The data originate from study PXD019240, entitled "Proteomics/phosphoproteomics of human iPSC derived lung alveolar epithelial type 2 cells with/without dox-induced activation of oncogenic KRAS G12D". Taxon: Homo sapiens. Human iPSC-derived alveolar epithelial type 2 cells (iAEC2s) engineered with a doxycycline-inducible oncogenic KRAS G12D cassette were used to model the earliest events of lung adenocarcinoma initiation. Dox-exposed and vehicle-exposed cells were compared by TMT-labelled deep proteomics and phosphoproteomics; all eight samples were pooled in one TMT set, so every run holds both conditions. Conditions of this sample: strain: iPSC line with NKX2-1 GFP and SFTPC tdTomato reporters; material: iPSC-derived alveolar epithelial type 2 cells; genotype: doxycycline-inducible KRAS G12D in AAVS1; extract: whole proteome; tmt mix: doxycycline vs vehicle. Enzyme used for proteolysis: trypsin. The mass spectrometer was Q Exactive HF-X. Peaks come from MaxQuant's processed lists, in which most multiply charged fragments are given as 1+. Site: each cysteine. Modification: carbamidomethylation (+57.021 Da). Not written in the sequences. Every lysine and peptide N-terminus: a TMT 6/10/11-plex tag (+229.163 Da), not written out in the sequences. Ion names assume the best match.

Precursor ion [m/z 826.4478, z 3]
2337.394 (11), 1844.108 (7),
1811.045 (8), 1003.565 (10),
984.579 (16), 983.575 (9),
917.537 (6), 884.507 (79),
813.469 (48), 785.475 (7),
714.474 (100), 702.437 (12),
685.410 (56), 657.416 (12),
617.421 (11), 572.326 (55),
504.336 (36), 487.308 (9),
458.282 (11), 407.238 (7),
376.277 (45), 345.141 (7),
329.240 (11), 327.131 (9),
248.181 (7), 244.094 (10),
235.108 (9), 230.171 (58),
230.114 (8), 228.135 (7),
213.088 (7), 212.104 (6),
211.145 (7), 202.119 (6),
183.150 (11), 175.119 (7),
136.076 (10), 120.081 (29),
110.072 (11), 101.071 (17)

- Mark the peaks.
  101.07 = imm(Q), 120.08 = imm(F), 183.15 = internal-PL-CO, 202.12 = internal-QT-CO, 211.15 = internal-PL, 212.10 = internal-QT-H2O, 213.09 = internal-DP, 228.14 = internal-NL, 230.11 = internal-QT, 230.17 = cleaved tag, 235.11 = internal-FS, 244.09 = internal-EN, 327.13 = internal-QTD-H2O, 329.24 = b1, 345.14 = internal-QTD, 376.28 = y1, 458.28 = b2, 487.31 = y2-NH3, 504.34 = y2, 572.33 = b3, 617.42 = y3, 657.42 = a4, 685.41 = b4, 714.47 = y4, 785.48 = a5, 813.47 = b5, 884.51 = b6, 983.58 = b7, 1003.57 = y7

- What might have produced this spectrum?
  VENLQAVQTDFSSDPLQK
Estimated confidence: very strong
Runners-up: none found

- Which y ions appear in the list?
  y1, y2, y3, y4 and y7.

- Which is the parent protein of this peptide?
  Guanine nucleotide-exchange factor SEC12 (PREB, Q9HCU5), residues 141 to 158.

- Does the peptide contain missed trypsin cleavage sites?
  It has none.